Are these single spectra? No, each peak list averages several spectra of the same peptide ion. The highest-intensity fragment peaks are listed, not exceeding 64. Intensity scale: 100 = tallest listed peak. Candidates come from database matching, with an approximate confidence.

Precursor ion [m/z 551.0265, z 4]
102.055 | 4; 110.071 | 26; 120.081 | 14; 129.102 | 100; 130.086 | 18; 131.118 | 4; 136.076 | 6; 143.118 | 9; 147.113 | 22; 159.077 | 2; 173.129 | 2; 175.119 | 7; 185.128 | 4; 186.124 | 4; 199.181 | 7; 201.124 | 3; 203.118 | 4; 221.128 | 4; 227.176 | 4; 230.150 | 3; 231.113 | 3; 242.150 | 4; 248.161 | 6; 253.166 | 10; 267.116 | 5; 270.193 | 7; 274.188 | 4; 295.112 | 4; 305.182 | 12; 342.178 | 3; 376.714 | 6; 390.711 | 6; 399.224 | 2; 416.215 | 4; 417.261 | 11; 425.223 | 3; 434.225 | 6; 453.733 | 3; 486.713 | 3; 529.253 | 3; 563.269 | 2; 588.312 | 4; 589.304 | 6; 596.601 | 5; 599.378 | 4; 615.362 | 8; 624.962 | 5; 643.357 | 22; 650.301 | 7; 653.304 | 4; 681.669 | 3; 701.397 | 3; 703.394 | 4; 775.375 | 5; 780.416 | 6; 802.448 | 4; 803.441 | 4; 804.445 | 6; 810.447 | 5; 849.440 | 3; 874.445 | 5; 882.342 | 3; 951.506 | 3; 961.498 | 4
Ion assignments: 102.06 E immonium, 110.07 H immonium, 120.08 F immonium, 129.10 y1-H2O, 130.09 y1-NH3, 147.11 y1, 230.15 y2-H2O, 248.16 y2, 253.17 b2-NH3, 270.19 b2, 305.18 y3, 390.71 b6++, 416.22 y4-H2O, 417.26 b3, 434.23 y4, 563.27 y5, 615.36 a5, 643.36 b5, 650.30 y6, 780.42 b6
Sequences that fit:
1. IRFPEHCGIGIKPCSEEGTK - firm
Formula: C95H153N27O29S2; Monoisotopic mass: 2200.0769 Da; Backbone bonds with an ion: 10 of 19

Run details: The sample material stems from Escherichia coli. Fragmentation method: HCD.